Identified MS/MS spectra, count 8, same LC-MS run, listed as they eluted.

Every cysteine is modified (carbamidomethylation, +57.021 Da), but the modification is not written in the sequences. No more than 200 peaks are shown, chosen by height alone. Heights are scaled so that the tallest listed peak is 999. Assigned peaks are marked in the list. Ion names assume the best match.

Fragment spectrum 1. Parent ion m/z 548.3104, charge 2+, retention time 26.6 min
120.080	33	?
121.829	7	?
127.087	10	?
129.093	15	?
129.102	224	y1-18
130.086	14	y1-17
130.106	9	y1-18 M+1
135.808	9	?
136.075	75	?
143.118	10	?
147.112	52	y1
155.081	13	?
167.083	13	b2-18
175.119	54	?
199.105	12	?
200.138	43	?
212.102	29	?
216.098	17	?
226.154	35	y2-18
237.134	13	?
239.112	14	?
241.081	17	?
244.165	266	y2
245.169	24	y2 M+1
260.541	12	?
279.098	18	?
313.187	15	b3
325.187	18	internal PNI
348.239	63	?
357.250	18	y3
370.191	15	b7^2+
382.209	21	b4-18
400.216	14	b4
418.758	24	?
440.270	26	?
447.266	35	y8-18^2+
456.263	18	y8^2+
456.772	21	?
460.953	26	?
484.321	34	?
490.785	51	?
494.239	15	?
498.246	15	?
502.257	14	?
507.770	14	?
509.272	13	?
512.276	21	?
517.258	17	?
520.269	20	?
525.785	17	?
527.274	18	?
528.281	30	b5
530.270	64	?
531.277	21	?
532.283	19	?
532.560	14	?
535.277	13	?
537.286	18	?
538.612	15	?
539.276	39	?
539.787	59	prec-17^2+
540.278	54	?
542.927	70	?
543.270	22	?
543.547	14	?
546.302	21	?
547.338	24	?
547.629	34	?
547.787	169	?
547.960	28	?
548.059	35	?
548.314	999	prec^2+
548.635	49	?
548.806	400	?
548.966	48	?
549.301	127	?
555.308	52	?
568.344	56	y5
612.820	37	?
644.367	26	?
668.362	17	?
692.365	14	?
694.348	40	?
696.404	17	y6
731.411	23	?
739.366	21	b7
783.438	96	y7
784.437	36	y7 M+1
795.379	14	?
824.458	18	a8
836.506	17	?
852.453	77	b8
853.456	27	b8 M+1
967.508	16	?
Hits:
#1 [+42.0106]-AAKSQPNIPK 0.99
Modifications: acetylation on the N-terminus
Formula: C48H82N14O15
Calculated mass: 1094.6084 Da
Precursor mass error: -2.0 ppm
Intensity explained: 49%
Backbone bonds with an ion: 7 of 9
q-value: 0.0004
From protein: 7-dehydrocholesterol reductase (DHCR7, Q9UBM7)
Precursor neutral mass: 1094.606 Da

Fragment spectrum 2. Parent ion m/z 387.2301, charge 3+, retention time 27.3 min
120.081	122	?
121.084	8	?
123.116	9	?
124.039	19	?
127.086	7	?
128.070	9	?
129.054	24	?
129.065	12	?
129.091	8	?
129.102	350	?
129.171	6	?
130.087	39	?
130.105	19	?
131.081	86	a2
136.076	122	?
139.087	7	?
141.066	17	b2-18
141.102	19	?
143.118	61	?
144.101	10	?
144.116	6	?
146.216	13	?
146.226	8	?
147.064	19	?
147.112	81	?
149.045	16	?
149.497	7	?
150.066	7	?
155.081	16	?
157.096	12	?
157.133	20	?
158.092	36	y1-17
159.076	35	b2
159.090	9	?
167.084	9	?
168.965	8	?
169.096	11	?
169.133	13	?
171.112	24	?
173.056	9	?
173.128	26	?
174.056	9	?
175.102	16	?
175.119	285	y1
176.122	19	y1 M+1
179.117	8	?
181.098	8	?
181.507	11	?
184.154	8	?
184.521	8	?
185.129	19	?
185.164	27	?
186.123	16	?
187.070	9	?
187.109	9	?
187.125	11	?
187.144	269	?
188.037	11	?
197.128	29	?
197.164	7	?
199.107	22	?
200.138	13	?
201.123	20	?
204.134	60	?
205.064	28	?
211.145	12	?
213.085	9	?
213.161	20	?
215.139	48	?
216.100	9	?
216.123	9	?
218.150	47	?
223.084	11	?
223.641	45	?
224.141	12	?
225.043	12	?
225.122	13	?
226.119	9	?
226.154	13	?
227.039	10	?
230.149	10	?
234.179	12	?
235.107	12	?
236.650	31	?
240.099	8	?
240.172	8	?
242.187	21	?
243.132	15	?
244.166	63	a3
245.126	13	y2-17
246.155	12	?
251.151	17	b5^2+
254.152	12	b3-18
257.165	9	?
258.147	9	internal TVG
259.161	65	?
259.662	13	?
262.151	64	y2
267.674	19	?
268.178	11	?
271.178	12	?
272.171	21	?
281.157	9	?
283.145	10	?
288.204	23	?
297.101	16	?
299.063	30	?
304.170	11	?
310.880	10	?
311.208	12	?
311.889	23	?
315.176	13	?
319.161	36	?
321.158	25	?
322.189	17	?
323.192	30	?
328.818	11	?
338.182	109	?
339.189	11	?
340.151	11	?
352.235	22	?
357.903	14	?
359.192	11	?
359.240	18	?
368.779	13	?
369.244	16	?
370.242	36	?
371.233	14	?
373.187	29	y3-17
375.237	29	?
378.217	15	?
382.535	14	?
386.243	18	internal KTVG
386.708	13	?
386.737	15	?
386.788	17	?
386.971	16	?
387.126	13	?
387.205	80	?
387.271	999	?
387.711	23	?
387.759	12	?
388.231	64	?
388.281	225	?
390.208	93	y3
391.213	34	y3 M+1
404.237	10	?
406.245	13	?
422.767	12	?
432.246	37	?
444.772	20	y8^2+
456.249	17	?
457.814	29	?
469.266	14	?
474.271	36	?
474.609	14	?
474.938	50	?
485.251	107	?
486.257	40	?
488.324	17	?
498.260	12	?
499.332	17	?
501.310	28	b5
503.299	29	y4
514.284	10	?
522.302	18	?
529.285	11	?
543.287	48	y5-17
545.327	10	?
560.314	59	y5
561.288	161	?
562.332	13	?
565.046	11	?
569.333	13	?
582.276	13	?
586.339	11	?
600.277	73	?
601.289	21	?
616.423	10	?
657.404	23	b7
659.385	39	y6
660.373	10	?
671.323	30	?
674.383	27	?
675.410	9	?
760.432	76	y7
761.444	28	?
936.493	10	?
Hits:
#1 SAIKTVGLQSR 0.99
Modifications: none
Formula: C49H90N16O16
Calculated mass: 1158.6721 Da
Precursor mass error: -3.1 ppm
Intensity explained: 18%
Backbone bonds with an ion: 9 of 10
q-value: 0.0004
From protein: Very-long-chain 3-oxoacyl-CoA reductase (HSD17B12, Q53GQ0)
Precursor neutral mass: 1158.668 Da

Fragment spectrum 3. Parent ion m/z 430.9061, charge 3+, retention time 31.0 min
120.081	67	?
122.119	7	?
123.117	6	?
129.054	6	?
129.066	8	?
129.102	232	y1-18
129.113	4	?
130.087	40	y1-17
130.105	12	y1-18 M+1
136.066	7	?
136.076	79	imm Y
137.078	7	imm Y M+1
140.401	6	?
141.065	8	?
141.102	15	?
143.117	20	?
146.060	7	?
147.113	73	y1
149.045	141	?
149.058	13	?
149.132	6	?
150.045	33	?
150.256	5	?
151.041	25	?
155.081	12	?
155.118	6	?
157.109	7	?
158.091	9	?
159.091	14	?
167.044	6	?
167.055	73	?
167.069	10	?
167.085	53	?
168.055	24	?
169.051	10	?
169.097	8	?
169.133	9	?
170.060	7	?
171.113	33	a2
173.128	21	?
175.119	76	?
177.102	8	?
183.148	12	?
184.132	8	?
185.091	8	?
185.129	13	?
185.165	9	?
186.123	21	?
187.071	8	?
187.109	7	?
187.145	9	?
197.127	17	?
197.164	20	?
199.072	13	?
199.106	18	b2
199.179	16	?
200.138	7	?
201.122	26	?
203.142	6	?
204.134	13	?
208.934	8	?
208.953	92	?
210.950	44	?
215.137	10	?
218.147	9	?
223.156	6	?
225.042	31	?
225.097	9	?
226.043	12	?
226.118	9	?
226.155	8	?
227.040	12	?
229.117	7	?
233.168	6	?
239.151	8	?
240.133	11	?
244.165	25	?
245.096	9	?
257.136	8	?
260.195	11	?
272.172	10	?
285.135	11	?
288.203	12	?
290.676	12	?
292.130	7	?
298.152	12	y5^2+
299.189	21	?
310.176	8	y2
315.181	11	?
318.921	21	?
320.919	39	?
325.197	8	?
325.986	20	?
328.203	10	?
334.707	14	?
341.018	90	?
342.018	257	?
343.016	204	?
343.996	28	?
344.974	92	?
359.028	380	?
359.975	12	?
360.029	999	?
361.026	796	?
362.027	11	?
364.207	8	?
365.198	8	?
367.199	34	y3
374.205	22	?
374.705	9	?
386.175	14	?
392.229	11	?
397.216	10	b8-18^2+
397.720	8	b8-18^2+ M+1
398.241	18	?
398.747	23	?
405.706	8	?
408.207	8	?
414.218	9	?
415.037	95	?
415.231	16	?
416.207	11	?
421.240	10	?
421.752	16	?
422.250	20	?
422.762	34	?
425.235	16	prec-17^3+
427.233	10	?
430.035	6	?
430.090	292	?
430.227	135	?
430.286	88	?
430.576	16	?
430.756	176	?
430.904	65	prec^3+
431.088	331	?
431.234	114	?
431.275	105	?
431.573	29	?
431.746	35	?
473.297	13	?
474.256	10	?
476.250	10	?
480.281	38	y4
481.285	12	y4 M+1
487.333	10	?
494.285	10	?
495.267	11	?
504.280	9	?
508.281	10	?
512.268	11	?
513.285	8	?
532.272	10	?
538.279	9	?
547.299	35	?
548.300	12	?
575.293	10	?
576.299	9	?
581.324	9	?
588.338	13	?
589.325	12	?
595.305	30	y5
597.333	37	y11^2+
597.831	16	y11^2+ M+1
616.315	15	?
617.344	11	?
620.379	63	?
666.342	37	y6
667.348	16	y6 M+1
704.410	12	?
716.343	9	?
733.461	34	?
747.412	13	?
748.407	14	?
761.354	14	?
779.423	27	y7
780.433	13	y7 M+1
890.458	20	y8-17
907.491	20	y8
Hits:
#1 PTGKQLADIGYK 0.90
Modifications: none
Formula: C58H95N15O18
Calculated mass: 1289.6980 Da
Precursor mass error: -1.1 ppm
Intensity explained: 12%
Backbone bonds with an ion: 10 of 11
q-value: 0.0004
From protein: Cytochrome c oxidase assembly protein COX14 (COX14, Q96I36)
Precursor neutral mass: 1289.696 Da

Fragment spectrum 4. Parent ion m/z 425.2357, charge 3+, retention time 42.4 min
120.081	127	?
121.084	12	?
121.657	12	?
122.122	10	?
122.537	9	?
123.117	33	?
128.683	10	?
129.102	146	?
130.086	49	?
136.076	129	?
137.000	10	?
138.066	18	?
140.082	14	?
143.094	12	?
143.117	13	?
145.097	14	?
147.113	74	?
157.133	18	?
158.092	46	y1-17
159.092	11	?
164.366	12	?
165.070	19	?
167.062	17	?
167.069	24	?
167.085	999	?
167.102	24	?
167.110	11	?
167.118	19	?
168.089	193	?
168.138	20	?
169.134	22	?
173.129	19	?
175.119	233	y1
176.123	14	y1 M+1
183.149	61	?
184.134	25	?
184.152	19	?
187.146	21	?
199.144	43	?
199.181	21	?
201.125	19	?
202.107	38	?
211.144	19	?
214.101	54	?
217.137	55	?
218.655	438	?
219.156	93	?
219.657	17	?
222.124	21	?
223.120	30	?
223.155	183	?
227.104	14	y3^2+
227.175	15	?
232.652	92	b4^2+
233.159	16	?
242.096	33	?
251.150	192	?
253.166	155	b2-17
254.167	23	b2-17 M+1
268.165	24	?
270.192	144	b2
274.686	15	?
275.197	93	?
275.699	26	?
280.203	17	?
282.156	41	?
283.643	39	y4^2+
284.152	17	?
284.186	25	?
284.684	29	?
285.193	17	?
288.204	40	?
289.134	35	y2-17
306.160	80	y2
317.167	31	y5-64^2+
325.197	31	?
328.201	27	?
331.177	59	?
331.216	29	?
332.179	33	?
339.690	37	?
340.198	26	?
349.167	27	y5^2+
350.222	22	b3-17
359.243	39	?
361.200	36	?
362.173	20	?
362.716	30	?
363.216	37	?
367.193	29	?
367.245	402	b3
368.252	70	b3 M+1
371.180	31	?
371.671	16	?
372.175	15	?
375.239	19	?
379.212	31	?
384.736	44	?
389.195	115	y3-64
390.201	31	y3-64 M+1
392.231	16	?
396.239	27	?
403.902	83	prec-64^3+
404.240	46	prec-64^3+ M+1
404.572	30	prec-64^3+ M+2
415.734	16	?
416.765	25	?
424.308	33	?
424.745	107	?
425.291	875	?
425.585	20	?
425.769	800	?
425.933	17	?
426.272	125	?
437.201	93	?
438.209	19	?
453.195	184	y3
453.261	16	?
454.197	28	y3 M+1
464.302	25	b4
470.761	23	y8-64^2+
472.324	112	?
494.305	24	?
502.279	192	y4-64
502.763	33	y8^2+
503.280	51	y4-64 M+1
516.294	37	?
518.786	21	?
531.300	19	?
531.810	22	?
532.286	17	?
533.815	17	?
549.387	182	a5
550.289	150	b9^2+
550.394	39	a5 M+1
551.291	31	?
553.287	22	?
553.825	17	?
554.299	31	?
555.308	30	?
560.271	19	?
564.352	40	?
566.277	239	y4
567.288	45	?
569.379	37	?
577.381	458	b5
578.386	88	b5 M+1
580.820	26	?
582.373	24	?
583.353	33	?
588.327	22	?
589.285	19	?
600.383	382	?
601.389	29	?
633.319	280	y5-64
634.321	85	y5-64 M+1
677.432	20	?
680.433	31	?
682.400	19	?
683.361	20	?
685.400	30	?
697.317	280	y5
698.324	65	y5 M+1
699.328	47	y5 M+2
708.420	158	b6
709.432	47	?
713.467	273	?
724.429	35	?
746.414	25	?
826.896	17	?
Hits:
#1 LRPPIMIM[+15.9949]MR 0.95
Modifications: oxidation on M8
Formula: C55H100N16O12S3
Calculated mass: 1272.6869 Da
Precursor mass error: -1.3 ppm
Intensity explained: 35%
Backbone bonds with an ion: 8 of 9
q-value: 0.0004
From protein: Lanosterol 14-alpha demethylase (CYP51A1, Q16850)
Precursor neutral mass: 1272.685 Da

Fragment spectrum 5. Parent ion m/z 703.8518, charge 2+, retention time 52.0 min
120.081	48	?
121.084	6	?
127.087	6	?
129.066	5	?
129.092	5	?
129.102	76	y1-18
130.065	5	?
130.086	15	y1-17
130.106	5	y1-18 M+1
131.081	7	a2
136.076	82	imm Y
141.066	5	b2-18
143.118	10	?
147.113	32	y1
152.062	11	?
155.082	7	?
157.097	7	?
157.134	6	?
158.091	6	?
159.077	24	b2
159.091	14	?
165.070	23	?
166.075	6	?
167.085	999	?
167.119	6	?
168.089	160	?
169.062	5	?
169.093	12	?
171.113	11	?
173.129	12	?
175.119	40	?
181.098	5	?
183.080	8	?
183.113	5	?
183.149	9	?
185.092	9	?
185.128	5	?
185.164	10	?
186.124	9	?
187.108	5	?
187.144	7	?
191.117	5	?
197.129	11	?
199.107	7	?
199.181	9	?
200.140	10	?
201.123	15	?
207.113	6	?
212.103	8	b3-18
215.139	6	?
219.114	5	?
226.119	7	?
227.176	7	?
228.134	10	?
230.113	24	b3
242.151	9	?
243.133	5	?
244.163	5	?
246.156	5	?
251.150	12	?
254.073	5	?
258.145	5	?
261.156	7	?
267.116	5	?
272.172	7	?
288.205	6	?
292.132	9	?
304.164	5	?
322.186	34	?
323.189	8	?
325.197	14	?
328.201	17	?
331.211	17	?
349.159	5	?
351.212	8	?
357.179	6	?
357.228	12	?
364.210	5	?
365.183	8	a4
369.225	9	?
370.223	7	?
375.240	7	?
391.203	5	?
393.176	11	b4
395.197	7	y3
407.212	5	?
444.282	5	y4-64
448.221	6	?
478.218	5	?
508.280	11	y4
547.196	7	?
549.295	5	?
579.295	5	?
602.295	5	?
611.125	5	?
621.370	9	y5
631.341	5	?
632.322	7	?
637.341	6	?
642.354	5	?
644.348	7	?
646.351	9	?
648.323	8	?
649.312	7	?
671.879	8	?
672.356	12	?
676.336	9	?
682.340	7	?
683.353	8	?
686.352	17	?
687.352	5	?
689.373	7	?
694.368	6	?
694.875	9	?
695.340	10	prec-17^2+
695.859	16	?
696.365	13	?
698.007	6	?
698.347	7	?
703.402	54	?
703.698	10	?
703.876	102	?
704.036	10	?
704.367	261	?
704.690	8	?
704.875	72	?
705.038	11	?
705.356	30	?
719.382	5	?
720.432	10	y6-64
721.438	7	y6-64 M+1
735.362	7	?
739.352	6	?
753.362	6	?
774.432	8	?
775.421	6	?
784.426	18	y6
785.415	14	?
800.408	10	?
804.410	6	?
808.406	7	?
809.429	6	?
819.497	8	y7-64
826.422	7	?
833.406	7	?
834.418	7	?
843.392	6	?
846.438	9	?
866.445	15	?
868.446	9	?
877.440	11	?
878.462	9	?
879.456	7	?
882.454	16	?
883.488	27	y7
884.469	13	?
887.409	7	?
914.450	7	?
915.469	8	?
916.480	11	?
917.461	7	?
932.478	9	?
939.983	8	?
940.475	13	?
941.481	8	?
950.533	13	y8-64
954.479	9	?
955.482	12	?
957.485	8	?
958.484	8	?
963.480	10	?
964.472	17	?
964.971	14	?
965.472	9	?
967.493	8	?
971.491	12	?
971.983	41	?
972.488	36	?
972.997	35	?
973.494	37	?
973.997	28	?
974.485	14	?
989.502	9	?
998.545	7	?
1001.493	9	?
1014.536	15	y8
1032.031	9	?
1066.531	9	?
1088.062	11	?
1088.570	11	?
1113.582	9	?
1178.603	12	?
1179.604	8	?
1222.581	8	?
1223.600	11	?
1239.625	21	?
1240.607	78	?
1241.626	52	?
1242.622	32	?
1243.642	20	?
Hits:
#1 TGAYMVYILM[+15.9949]TK 0.90
Modifications: oxidation on M10
Formula: C64H103N13O18S2
Calculated mass: 1405.6985 Da
Precursor mass error: -6.7 ppm
Intensity explained: 11%
Backbone bonds with an ion: 9 of 11
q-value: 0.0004
From protein: Very long chain fatty acid elongase 6 (ELOVL6, Q9H5J4)
Precursor neutral mass: 1405.689 Da

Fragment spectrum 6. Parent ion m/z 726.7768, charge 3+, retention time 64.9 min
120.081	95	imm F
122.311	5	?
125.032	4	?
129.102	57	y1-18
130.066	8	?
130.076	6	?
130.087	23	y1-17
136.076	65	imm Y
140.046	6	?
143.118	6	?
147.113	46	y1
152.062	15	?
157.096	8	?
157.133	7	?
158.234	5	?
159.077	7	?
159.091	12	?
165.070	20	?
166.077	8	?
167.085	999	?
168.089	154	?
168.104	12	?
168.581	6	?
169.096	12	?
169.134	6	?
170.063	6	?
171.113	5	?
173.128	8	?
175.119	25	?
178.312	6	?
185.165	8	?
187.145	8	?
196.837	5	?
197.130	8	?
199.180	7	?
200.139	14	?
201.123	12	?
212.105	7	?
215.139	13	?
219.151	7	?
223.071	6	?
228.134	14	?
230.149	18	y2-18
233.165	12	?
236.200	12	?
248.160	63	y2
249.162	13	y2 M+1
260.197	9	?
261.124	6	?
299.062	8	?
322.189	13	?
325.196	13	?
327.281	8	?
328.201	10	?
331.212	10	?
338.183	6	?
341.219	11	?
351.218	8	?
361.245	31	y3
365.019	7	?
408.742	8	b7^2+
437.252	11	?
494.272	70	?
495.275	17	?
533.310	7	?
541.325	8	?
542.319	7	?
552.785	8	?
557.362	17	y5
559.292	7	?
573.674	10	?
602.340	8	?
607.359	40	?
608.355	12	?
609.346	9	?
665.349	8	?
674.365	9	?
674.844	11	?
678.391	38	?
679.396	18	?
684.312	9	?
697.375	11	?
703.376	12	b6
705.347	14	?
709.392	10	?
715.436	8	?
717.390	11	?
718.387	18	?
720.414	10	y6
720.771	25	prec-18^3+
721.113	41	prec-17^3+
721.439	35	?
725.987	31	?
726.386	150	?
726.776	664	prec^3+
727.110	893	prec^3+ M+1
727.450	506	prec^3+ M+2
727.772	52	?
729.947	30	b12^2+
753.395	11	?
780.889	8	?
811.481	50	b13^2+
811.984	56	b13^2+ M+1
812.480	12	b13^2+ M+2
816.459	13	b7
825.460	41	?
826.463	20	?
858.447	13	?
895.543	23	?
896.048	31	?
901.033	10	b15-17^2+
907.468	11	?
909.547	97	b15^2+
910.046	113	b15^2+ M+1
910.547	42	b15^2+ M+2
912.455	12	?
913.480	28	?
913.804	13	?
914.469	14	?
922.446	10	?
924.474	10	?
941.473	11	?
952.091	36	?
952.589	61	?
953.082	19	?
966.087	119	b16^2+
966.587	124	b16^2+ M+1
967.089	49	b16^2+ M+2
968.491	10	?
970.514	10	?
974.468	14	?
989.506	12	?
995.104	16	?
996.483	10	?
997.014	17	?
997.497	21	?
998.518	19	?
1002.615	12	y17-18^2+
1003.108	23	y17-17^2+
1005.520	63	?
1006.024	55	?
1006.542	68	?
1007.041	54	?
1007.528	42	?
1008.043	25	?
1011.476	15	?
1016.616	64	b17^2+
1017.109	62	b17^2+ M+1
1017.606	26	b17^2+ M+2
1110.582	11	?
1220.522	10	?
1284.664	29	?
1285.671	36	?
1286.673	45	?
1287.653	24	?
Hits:
#1 RALAQYLLFLRLYPVLTK 0.90
Modifications: none
Formula: C106H172N26O23
Calculated mass: 2177.3089 Da
Precursor mass error: -0.1 ppm
Intensity explained: 52%
Backbone bonds with an ion: 7 of 17
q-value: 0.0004
From protein: Peroxisomal membrane protein 2 (PXMP2, Q9NR77)
Precursor neutral mass: 2177.309 Da

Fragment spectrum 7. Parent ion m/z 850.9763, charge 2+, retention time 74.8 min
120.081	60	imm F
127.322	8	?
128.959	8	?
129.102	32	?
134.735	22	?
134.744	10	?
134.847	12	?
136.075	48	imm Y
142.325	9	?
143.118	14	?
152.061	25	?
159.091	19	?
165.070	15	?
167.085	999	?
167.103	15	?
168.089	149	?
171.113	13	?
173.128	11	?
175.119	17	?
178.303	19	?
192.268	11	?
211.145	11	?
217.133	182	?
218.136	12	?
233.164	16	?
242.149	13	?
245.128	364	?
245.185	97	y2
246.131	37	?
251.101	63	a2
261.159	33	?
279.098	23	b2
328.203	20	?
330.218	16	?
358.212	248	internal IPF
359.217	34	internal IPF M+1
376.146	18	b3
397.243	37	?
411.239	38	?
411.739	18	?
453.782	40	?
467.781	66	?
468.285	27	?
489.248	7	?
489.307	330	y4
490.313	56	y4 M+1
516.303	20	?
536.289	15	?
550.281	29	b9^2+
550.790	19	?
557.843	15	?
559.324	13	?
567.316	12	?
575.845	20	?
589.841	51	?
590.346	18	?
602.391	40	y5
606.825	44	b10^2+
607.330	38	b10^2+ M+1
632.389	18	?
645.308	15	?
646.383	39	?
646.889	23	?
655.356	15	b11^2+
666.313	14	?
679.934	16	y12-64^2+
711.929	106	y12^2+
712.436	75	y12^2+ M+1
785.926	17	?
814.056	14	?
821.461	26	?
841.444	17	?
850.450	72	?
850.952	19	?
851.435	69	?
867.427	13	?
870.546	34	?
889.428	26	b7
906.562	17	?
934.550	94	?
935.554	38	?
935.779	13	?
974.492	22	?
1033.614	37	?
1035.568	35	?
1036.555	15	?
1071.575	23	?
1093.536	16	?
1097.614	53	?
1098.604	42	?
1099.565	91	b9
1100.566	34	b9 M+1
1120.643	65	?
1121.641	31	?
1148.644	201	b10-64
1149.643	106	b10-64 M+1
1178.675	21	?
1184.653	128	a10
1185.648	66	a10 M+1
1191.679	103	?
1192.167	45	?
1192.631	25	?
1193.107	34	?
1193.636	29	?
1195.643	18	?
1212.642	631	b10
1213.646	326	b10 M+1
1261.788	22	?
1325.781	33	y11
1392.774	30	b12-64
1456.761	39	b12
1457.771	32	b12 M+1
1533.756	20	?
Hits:
#1 DYPPLRM[+15.9949]PIIPFLL 0.99
Modifications: oxidation on M7
Formula: C83H129N17O19S
Calculated mass: 1699.9371 Da
Precursor mass error: +0.5 ppm
Intensity explained: 45%
Backbone bonds with an ion: 7 of 13
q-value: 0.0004
From protein: Very-long-chain enoyl-CoA reductase (TECR, Q9NZ01)
Precursor neutral mass: 1699.938 Da

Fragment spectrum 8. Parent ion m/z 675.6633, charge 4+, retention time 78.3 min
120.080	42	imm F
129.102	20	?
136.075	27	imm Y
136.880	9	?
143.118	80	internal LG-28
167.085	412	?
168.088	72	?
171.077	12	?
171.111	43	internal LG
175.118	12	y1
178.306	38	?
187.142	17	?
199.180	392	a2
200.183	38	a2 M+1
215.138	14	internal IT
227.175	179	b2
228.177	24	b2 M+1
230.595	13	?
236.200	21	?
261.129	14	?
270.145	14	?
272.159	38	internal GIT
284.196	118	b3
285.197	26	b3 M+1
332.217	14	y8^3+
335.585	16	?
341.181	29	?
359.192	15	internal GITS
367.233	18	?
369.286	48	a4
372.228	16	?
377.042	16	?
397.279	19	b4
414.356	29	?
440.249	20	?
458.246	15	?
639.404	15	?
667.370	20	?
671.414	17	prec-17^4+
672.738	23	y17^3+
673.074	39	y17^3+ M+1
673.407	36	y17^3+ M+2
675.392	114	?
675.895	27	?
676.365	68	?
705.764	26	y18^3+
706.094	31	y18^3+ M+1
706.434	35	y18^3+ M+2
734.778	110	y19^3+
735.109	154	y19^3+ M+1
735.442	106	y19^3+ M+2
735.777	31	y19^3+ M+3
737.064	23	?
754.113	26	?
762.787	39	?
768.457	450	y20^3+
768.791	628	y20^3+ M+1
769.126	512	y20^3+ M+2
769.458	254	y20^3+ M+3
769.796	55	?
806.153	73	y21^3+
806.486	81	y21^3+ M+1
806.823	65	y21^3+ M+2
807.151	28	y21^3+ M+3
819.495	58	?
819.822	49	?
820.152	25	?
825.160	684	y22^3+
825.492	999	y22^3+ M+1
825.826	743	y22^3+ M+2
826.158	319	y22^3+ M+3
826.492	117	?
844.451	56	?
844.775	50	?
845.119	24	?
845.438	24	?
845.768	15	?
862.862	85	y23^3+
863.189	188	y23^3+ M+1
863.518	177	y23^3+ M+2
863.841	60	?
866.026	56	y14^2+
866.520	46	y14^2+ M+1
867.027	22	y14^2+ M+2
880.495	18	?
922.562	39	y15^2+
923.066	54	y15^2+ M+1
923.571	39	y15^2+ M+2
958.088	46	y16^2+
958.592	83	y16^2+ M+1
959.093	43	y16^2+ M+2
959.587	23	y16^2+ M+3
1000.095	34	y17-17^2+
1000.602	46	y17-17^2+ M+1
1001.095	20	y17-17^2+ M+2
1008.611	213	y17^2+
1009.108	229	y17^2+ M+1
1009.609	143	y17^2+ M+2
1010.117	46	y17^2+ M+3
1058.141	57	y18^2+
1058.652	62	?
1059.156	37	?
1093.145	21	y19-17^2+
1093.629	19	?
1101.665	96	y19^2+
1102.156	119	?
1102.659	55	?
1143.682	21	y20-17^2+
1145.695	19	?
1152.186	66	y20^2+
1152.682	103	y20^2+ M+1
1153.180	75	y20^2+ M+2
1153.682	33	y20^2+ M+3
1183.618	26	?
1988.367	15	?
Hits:
#1 ILGITSVTAITVLYFLSRRIPLPR 0.99
Modifications: none
Formula: C127H215N33O31
Calculated mass: 2698.6262 Da
Precursor mass error: -0.8 ppm
Intensity explained: 81%
Backbone bonds with an ion: 12 of 23
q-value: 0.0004
From protein: Heme A synthase COX15 (COX15, Q7KZN9)
Precursor neutral mass: 2698.624 Da

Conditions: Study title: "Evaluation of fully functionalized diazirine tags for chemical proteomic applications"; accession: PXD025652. Organism: Homo sapiens. Proteins were cut into peptides with trypsin. Instrument: Orbitrap Fusion Lumos (fragmentation by HCD).